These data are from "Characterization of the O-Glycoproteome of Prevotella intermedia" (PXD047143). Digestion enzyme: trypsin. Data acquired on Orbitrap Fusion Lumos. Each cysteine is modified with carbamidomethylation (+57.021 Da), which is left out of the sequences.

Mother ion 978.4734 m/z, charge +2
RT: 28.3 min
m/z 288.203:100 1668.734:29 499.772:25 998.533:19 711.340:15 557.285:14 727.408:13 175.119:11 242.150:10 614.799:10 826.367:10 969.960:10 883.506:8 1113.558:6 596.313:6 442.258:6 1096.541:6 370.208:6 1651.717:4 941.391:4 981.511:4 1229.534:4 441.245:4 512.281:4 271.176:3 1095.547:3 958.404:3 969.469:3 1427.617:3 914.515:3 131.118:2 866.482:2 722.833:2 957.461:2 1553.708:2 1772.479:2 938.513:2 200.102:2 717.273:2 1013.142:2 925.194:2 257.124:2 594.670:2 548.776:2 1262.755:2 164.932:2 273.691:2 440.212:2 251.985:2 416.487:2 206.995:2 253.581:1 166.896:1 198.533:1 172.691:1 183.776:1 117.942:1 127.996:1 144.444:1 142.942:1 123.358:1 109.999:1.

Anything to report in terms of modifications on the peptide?
Yes, it bears deamidation on N9.

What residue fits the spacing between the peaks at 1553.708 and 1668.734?
Between the peaks lies a gap of 115.026, matching aspartate (D), for which the residue mass is 115.027.

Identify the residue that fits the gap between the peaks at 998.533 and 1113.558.
The gap is 115.025, which matches asparagine (N) with deamidation, residue mass 115.027.

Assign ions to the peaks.
y1+ +R = 175.119, y2+ +I = 288.203, y6+ = 727.408, y7+ +R = 883.506, y8+ +D = 998.533, y8++ = 499.772, y9+ +N[+0.9840] = 1113.558, y9++ = 557.285, y10++ +D = 614.799, y12++ +TD = 722.833, b2+ +IQ = 242.150, b3+ +Q = 370.208, b4+ +A = 441.245, b5+ +A = 512.281, b9+ = 958.404, b11+ +DR = 1229.534, b14+ +PIN = 1553.708, b15+ +D = 1668.734, y2-NH3+ = 271.176, y7-NH3+ = 866.482, y8-NH3+ = 981.511, y9-H2O+ = 1095.547, y9-NH3+ = 1096.541, y9-NH3++ = 548.776, b9-NH3+ = 941.391, b15-NH3+ = 1651.717, prec-H2O++ = 969.469, prec-NH3++ = 969.960, int QA = 200.102, int QQ = 257.124, int PIND = 440.212

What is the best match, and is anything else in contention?
IQQAATDDN[+0.9840]DRPINDIR
Confidence in the match: confident, 99%

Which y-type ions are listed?
y1, y2, y6, y7, y8, y9, y10 and y12.